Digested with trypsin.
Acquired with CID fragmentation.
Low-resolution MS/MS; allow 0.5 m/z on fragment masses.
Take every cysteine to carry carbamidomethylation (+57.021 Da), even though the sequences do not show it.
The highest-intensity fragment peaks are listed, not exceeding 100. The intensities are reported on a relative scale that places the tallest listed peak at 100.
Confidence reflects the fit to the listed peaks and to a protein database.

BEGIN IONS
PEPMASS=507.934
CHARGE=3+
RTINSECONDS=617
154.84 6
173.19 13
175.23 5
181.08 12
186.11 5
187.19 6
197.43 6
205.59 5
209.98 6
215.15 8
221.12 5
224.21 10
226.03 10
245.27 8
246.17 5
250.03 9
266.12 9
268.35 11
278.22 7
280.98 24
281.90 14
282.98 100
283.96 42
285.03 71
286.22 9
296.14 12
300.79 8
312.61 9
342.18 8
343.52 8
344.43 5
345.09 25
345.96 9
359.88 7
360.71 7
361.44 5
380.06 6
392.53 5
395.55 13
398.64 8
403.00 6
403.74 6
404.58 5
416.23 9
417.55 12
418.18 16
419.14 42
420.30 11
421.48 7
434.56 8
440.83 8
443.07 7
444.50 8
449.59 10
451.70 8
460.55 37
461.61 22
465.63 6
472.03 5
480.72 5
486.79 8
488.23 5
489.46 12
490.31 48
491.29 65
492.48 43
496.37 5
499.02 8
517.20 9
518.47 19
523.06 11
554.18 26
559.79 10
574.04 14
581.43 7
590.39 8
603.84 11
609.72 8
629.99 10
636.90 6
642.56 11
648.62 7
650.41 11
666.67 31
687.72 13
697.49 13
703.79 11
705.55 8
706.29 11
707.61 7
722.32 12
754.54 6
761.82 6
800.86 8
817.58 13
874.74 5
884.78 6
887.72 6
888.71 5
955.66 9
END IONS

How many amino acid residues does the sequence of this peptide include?
A total of 16 residues.

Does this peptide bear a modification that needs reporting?
Modifications to report: none.

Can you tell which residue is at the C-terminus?
It is arginine (R).

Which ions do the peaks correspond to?
175.23 = y1+; 460.55 = y4+; 648.62 = y6+; 705.55 = y7+; 418.18 = y8++; 554.18 = y11++; 173.19 = b2+; 416.23 = b5+; 817.58 = b9+; 345.09 = b8++ or b4+

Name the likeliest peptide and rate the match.
ATATAGKSEGSTTLAR (confident, 99%)

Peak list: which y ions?
y1, y4, y6, y7, y8 and y11.

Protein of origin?
Gram-positive cocci surface proteins LPxTG domain-containing protein (SLIV_28415, A0ABM5R9G5), residues 109 to 124.

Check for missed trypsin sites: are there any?
The sequence shows 1: after K7.

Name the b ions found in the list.
b2, b5 and b9.